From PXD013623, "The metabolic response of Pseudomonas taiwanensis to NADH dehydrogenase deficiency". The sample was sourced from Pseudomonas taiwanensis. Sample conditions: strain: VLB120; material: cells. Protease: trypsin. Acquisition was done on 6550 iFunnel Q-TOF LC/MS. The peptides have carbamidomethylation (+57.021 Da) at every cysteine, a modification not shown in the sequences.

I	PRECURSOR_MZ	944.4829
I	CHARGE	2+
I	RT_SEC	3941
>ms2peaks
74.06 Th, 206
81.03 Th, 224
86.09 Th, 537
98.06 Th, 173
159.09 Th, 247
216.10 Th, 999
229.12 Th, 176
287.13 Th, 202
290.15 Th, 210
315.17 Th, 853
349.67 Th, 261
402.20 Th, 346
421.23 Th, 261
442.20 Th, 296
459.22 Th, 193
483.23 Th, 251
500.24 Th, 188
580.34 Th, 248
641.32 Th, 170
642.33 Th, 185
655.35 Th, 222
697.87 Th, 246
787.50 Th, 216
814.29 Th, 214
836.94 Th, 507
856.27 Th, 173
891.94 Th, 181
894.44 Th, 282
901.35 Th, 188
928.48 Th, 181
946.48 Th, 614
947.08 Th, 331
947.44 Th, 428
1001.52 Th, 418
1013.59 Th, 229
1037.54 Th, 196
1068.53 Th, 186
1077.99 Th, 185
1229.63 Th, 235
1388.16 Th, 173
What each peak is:
86.09  imm L/I
216.10  b2
229.12  int ID
290.15  y2
315.17  b3
402.20  b4
442.20  b5-NH3
459.22  b5
641.32  b7-H2O
836.94  y15++
1001.52  y8
1229.63  y10
Candidates, best first:
1. SQVSGSIDLNLEELIDR 0.90
Mods: none
Formula: C79H134N22O31
Error: -3.9 ppm
Explained intensity: 42%
Bonds covered: 7 of 16
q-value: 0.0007
Protein's organism: Pseudomonas taiwanensis
Observed mass: 1886.951 Da
Residues the ladder does not order: S1-Q2, S6-I7, D8-L9, N10-I15, D16-R17